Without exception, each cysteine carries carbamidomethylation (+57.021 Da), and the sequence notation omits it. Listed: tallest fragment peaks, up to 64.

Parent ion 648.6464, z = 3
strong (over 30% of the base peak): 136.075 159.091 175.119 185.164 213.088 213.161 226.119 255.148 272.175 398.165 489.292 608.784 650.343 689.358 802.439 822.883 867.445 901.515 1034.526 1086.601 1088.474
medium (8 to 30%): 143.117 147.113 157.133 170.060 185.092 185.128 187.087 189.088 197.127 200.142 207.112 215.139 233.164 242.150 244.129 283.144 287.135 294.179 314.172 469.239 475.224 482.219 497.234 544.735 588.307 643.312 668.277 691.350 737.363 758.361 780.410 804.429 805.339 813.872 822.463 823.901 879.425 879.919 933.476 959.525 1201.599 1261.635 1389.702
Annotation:
159.09: imm W
175.12: y1
272.18: a2
314.17: int. LEA
482.22: y3
544.74: y8^2
608.78: y9^2
668.28: y5
758.36: y12^2
805.34: y6
813.87: y13-H2O^2
822.88: y13^2
879.43: y14^2
1088.47: y8
Match: WLEALDKPWHADCFR
Confidence: almost certain, 99%
Modifications: only the fixed ones; Molecular formula: C90H126N24O23S; Mass error: +1.3 ppm; Explained intensity: 26%; Bonds covered: 9 of 14; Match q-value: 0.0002; Stretches of unproven order: A4-D6, P8-W9, A11-D12, C13-F14

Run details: Digested with trypsin. MS2 spectra: HCD, acquired on Q Exactive HF-X.